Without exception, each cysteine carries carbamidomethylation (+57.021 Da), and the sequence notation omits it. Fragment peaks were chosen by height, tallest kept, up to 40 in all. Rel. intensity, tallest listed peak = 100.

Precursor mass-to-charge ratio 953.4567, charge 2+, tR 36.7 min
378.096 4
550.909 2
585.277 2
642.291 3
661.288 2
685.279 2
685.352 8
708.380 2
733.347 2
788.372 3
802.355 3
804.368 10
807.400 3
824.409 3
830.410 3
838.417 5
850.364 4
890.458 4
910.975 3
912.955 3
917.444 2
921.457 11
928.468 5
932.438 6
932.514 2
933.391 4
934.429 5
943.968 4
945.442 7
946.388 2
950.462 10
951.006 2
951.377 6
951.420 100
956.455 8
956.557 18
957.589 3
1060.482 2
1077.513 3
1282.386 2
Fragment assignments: 850.364 = y7 | 1077.513 = y9 | 838.417 = y14++ | 378.096 = b3 | 928.468 = b8 | 1060.482 = y9-NH3
Top candidate: DDM(ox)KPIIVQNADDIM(ox)R
Estimated probability: 90%
Molecular formula: C78H132N22O29S2
Backbone bonds with an ion: 5 of 15
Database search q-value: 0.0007
Precursor neutral mass: 1904.899 Da
Order not shown by the fragments: K4-I7, N10-R16

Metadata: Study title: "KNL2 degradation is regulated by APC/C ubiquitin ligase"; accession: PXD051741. The biological source of the sample is Arabidopsis thaliana. Sample conditions: extract: IgG bead affinity purification, in-gel tryptic digest. The digesting enzyme was trypsin. MS used: maXis.